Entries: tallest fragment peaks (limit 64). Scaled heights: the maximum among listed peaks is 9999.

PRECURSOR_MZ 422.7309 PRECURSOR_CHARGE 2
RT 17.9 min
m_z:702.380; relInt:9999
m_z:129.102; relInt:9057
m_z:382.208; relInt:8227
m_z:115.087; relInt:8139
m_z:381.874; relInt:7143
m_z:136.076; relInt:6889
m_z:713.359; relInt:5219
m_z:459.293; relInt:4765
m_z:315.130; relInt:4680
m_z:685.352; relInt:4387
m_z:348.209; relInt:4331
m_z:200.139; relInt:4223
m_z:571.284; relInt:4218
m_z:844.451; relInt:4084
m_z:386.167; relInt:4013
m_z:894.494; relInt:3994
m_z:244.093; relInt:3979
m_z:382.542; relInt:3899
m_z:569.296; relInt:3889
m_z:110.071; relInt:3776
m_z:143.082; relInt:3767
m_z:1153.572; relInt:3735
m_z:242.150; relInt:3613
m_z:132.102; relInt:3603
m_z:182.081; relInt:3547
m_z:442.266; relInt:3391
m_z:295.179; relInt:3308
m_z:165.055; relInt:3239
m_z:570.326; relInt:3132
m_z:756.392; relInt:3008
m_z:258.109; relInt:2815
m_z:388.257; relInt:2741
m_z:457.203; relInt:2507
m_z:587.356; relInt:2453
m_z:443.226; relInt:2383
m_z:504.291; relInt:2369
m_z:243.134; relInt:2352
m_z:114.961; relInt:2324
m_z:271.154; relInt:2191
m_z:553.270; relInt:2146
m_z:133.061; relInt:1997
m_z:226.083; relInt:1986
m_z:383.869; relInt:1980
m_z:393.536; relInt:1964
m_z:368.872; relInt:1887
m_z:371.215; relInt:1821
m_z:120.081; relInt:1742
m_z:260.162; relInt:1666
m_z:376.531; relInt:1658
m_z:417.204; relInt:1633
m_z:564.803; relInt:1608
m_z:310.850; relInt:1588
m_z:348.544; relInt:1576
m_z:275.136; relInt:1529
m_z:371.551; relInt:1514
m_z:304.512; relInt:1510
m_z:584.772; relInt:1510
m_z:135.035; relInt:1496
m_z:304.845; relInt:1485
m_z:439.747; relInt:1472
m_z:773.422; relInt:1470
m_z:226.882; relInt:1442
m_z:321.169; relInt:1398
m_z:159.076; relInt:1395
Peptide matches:
1. AADQAKQL (0.99)
PTMs: none
Mass error: +2.6 ppm
Explained intensity: 41%
Bond coverage: 7 of 7
Order not fixed by the main ion series: none
Ion assignments:
- a2, 115.09
- y1, 132.10
- b2, 143.08
- y2-H2O, 242.15
- y2-NH3, 243.13
- b3, 258.11
- y2, 260.16
- int. ADQ, 315.13
- b4, 386.17
- y3, 388.26
- y4-NH3, 442.27
- int. DQAK, 443.23
- b5, 457.20
- y4, 459.29
- y5-NH3, 570.33
- y5, 587.36
- y6-NH3, 685.35
- y6, 702.38
- b7, 713.36
- y7-NH3, 756.39
- y7, 773.42
- prec, 844.45

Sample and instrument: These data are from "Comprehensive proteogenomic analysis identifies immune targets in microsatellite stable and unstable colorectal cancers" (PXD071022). The sample is from Homo sapiens. Recorded for this sample: material: primary tumor tissue (colon); clinical group: colorectal adenocarcinoma; extract: HLA class I peptides (W6/32 immunoprecipitation). Proteolytic digestion was not part of the sample preparation. MS instrument: Orbitrap Ascend.